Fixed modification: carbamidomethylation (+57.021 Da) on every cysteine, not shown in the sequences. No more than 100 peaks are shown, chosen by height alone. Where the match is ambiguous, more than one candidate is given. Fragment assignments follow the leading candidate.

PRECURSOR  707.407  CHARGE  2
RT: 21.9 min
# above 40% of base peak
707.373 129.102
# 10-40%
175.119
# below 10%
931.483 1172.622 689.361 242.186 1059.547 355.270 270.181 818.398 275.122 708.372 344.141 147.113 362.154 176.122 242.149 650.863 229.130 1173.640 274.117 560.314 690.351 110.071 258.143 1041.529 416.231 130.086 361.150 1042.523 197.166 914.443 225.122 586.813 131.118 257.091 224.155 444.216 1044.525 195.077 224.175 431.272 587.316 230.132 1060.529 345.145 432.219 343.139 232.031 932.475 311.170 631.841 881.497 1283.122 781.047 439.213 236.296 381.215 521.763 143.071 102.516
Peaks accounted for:
| m/z | ion |
|---|---|
| 147.113 | y1 +K |
| 431.272 | y3 +RQ |
| 560.314 | y4 +E |
| 689.361 | y5 +E |
| 818.398 | y6 +E |
| 931.483 | y7 +L |
| 1059.547 | y8 +Q |
| 1172.622 | y9 +L |
| 586.813 | y9^2 |
| 650.863 | y10^2 +K |
| 242.186 | b2 +LK |
| 355.270 | b3 +L |
| 129.102 | y1-H2O |
| 130.086 | y1-NH3 |
| 258.143 | y2-NH3 |
| 1041.529 | y8-H2O |
| 521.763 | y8-NH3^2 |
| 224.175 | b2-H2O |
| 587.316 | y9^2 M+1 |
Proposed peptide: LKLQLEEERQK
Posterior probability: 99%
Modifications: none
Formula: C61H108N18O20
Bonds covered: 9 of 10
Protein's organism: Mus musculus
Precursor neutral mass: 1412.799 Da
Order taken from the database: R9-Q10

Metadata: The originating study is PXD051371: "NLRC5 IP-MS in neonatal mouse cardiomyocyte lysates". Taxonomy: Mus musculus. Protease for the digest: trypsin. MS2 spectra: HCD, acquired on Q Exactive HF.